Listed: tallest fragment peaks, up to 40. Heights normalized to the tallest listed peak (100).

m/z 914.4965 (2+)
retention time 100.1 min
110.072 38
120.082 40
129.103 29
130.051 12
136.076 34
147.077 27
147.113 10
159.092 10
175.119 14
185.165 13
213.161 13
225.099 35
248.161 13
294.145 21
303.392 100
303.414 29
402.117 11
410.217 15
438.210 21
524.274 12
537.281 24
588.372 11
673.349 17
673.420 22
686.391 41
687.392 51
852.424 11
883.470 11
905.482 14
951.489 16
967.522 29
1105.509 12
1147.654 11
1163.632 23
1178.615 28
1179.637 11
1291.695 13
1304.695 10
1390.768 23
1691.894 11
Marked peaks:
147.113,y1 +K
248.161,y2 +T
524.274,y4 +FE
852.424,y7 +GRD
951.489,y8 +V
1178.615,y10 +NL
1291.695,y11 +I
1390.768,y12 +V
225.099,b2 +HS
438.210,b4 +NV
537.281,b5 +V
1304.695,b12
129.103,y1-H2O
410.217,a4
905.482,precursor-H2O(2+)
110.072,immonium H
120.082,immonium F
Sequence: HSNVVINLVGRDFETK
Estimated probability: 99%
PTMs: none; Chemical formula: C80H130N24O25; Calculated mass: 1826.9639 Da; Error: +8.0 ppm; Matched intensity: 40%; Bond coverage: 9 of 15; Precursor neutral mass: 1826.978 Da; Residues the ladder does not order: H1-S2, N3-V4, N7-L8, G10-D12, F13-E14

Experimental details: The sample was taken from Drosophila melanogaster. Protein digestion was performed with trypsin. The technique used to fragment the peptides was HCD.